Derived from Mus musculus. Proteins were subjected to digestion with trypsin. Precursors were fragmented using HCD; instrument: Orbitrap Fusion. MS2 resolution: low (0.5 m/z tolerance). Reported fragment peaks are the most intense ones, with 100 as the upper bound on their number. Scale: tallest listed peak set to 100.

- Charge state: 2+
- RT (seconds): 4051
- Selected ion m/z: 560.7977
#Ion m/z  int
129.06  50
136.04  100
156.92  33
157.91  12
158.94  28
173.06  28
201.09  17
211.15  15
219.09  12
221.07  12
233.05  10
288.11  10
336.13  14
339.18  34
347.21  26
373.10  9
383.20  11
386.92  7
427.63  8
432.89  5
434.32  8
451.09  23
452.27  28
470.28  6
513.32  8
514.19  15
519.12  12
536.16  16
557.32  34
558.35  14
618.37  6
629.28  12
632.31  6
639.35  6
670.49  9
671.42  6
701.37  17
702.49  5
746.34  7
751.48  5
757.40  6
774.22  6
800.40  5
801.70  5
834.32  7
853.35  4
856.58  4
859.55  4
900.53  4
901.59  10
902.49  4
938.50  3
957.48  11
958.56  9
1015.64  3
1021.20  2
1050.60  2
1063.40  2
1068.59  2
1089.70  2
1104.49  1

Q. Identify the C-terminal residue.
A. Serine (S)

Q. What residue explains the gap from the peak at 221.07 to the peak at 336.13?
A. Subtraction gives 115.06, which matches the residue mass of aspartate (D) (115.03).

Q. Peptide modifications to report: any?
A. Modifications to report: none.

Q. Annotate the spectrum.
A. 219.09 [y2 +LS], 347.21 [y3 +K], 557.32 [y5 +PI], 670.49 [y6 +L], 900.53 [y8 +DD], 957.48 [y9 +G], 221.07 [b2 +YG], 336.13 [b3 +D], 451.09 [b4 +D], 774.22 [b7 +LPI], 1015.64 [b9 +KL], 201.09 [y2-18], 470.28 [y9-18^2+], 536.16 [a5], 746.34 [a7], 558.35 [y5 13C]

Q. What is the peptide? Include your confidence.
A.
1) YGDDLPIKLS - very high